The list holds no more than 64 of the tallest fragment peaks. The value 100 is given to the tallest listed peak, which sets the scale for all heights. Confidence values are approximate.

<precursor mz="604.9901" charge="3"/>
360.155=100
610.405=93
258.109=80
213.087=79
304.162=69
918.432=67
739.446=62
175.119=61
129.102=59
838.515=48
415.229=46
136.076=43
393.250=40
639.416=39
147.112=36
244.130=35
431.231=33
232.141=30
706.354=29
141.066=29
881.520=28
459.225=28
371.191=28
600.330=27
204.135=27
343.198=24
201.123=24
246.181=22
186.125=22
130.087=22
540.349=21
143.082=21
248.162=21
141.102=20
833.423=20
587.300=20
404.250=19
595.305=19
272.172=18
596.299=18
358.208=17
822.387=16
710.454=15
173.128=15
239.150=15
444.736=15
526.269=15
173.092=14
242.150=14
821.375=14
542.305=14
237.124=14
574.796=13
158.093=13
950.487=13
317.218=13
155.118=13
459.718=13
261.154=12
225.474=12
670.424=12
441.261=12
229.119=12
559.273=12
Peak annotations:
- 147.112: y_1
- 261.154: y_2
- 358.208: y_3
- 415.229: y_4
- 706.354: y_6
- 821.375: y_7
- 918.432: y_8
- 459.718: y_8^2
- 186.125: b_1
- 540.349: b_4
- 639.416: b_5
- 710.454: b_6
- 129.102: y_1-18
- 130.087: y_1-17
- 244.130: y_2-17
- 141.102: b_2-18^2
- 242.150: internal VAA
- 136.076: imm Y
Call: [+57.0215]-KLIQVAANPDYQGPNK
How sure: 0.70
Not ruled out: K[+57.0215]LIQVAANPDYQGPNK, probability 0.15
The site of the modification is ambiguous.

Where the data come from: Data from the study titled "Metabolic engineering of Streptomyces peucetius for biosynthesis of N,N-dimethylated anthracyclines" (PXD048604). Source organism: Streptomyces peucetius subsp. caesius. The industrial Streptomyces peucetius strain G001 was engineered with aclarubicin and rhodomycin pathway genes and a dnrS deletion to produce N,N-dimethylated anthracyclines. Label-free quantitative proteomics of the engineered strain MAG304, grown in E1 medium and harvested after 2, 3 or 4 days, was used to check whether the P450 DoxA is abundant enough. Proteolysis: trypsin. Mass spectrometer Q Exactive HF, fragmentation HCD.